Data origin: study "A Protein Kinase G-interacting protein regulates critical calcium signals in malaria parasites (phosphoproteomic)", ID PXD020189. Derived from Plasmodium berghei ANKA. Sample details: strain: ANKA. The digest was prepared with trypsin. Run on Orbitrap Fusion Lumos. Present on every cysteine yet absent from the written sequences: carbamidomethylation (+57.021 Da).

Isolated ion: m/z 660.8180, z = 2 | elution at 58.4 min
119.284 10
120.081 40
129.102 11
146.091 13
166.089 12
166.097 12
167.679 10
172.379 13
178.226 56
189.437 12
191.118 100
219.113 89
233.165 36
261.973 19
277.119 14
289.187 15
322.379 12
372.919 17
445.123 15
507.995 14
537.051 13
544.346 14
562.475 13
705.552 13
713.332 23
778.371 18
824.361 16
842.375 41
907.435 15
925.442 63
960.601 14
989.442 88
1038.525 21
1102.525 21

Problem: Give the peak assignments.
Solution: y3 at 289.187, y6 at 713.332, y7 at 842.375, y8 at 989.442, y9 at 1102.525, b2 at 219.113, y1-H2O at 129.102, y7-CH4SO at 778.371, y7-H2O at 824.361, y8-CH4SO at 925.442, y9-CH4SO at 1038.525, a2 at 191.118, int FE at 277.119, imm F at 120.081

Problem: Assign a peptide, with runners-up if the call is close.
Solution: AFIFENYM(ox)AAK - 99%

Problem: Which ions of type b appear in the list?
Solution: b2.

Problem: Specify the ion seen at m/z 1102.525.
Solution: mz=1102.525; ion=y9; description=the last 9 residues (IFENYMAAK), charge 1+

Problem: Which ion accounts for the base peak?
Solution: For m/z 191.118, the assignment is a2: the first 2 residues (AF), charge 1+, minus CO.

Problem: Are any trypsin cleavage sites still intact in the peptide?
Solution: Zero.